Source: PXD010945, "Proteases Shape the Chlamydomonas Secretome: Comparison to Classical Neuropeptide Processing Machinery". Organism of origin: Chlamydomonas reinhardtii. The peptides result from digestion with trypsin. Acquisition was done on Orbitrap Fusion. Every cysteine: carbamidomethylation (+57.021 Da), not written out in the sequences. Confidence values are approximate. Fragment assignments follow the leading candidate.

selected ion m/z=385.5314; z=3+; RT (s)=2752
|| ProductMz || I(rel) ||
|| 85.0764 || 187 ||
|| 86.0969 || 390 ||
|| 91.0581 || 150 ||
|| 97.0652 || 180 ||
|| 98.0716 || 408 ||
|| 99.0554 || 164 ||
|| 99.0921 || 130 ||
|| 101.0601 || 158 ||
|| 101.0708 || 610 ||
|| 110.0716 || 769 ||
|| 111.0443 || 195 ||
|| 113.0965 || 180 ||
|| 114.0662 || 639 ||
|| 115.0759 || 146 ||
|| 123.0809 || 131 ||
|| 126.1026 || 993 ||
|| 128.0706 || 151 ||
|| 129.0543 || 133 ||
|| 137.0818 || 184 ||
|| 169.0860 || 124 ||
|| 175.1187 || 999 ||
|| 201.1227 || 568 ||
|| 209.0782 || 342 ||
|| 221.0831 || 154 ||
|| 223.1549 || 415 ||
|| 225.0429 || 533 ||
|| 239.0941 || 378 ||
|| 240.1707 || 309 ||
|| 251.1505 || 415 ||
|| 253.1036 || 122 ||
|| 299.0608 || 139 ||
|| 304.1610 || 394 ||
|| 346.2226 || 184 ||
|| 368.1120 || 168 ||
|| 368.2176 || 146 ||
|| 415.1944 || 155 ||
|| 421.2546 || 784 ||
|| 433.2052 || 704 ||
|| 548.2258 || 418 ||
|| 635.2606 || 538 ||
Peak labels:
immonium L/I: 86.10
immonium H: 110.07
y1: 175.12
a2: 223.15
b2: 251.15
y2: 304.16
b3-18: 346.22
y3-18: 415.19
b4: 421.25
y3: 433.21
y4: 548.23
y5: 635.26
Potential peptides:
- HLLGVSDEER (99%)
Mass error: -0.3 ppm; Explained intensity: 44%; Stretches of unproven order: H1-L2, L3-G4